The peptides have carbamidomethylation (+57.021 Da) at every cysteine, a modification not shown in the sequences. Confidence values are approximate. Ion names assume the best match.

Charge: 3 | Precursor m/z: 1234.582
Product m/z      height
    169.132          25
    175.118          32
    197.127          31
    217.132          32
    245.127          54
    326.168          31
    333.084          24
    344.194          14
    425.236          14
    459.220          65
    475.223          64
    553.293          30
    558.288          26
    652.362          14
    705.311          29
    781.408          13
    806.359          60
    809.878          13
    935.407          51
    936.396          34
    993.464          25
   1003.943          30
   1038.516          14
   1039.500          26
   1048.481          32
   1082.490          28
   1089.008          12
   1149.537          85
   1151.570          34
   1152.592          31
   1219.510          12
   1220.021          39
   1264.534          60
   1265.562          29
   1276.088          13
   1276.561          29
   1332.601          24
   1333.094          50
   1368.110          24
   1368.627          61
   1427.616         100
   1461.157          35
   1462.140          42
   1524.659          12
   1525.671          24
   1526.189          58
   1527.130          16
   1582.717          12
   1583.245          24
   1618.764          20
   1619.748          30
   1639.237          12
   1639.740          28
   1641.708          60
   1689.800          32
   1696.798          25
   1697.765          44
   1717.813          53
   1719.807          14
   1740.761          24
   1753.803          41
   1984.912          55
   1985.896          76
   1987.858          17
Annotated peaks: [(175.118, "y1"), (475.223, "y4"), (705.311, "y6"), (806.359, "y7"), (935.407, "y8"), (1048.481, "y9"), (1149.537, "y10"), (1427.616, "y12"), (1641.708, "y14"), (1740.761, "y15"), (1984.912, "y17"), (1219.510, "y21^2"), (1332.601, "y23^2"), (1368.110, "y24^2"), (1461.157, "y25^2"), (1525.671, "y26^2"), (1639.237, "y28^2"), (197.127, "b2"), (425.236, "b4"), (652.362, "b6"), (781.408, "b7"), (1038.516, "b9"), (1618.764, "b14"), (1717.813, "b15"), (169.132, "a2"), (217.132, "internal-PF-CO"), (245.127, "internal-PF"), (326.168, "internal-PLD"), (344.194, "internal-VPF"), (459.220, "internal-PFVD"), (553.293, "internal-PLDNL"), (558.288, "internal-PFVDV"), (1333.094, "y23^2 iso1"), (1639.740, "y28^2 iso1")]
Candidates, best first:
1. VPLDNLEWALICDGVPFVDVYDTLETTEGQDR with a sodium ion in place of a proton (+21.982 Da) (unlocalised): probable
Measured neutral mass: 3700.724 Da

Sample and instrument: The sample was digested using trypsin. The mass spectrometer used for acquisition was Q Exactive.